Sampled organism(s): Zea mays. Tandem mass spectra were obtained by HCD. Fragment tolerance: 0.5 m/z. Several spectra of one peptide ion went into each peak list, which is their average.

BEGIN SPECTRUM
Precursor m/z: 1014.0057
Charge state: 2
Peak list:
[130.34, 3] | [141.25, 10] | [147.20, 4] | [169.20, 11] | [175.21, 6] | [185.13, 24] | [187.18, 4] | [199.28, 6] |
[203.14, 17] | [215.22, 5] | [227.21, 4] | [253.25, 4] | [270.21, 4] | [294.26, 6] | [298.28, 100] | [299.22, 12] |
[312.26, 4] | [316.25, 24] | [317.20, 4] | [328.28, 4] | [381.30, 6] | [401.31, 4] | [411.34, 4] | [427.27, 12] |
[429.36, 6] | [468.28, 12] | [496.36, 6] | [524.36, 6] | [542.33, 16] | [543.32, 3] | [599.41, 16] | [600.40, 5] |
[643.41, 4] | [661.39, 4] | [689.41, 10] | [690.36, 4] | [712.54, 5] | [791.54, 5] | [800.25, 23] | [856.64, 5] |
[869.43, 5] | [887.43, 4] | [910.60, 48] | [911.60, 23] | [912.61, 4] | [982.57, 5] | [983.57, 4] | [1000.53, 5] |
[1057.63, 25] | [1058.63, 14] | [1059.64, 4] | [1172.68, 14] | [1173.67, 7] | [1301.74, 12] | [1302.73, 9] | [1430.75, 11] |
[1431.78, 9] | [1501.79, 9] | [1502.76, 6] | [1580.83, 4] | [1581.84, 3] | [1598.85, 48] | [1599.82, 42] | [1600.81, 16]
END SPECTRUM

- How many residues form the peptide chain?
  18 residues.

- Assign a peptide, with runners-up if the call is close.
  TTILPAEEDFPTIMSSFK
ID confidence: 99%
Alternatives: none found

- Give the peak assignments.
  y1 147.20 | a2 175.21 | b2-H2O 185.13 | b2 203.14 | y2 294.26 | b3-H2O 298.28 | b3 316.25 | y3 381.30 | a4 401.31 | b4-H2O 411.34 | b4 429.36 | y4 468.28 | y5 599.41 | y5 isotope 600.40 | y6 712.54 | y14²⁺ 800.25 | y15²⁺ 856.64 | y8 910.60 | y8 isotope 911.60 | y9 1057.63 | y9 isotope 1058.63 | y10 1172.68 | y10 isotope 1173.67 | y11 1301.74 | y11 isotope 1302.73 | y12 1430.75 | y12 isotope 1431.78 | y13 1501.79 | y13 isotope 1502.76 | y14-H2O 1580.83 | y14 1598.85 | y14 isotope 1599.82

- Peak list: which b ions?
  b2, b3 and b4.